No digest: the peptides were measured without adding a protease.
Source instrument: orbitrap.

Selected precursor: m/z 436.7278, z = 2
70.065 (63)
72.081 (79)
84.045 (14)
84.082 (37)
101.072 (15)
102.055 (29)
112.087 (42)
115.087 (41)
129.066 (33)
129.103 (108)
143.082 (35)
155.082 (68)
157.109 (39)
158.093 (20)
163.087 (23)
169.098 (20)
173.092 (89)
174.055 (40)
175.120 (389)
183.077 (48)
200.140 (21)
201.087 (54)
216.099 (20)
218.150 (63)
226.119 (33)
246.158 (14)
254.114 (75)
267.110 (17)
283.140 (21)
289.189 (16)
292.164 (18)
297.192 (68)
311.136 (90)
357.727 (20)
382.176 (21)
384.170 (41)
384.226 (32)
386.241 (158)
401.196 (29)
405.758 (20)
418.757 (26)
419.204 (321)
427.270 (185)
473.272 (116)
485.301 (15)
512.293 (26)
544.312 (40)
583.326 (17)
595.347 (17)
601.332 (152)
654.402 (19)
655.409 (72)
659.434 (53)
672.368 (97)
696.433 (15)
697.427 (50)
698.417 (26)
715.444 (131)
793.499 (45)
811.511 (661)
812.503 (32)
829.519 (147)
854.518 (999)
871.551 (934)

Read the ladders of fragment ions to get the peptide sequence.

Precursor m/z = 436.7278, charge = 2+, neutral mass = 871.441 Da.

y-ion series, C-terminus onward, starting at 19.018 (water plus a proton):
y2 218.150: +199.132 = a gap that may be A + K (this step gives no order)
y3 289.189: +71.039 = A
y4 386.241: +97.052 = P
y5 473.272: +87.031 = S
y6 544.312: +71.040 = A
y7 601.332: +57.020 = G
y8 672.368: +71.036 = A
Mass difference, last y ion to MH+: 200.08 = a gap that may be A + E, or C + P (this step gives no order)

Result: <200.08>AGASPA<199.132>, incomplete where a mass is shown.

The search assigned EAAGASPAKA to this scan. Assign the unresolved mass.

Gap 200.08 -> EA (200.080)
Gap 199.132 -> KA (199.132)
The peptide's calculated mass is 871.440 Da.

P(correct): 99%
Identified fragments: 70.07: imm P; 84.05: imm E-H2O; 84.08: imm K-NH3; 102.06: a1; 173.09: a2; 183.08: b2-H2O; 200.14: y2-H2O; 201.09: b2; 218.15: y2; 254.11: b3-H2O; 289.19: y3; 292.16: y7-H2O^2+; 311.14: b4-H2O; 382.18: b5-H2O; 386.24: y4; 473.27: y5; 544.31: y6; 583.33: y7-H2O; 601.33: y7; 672.37: y8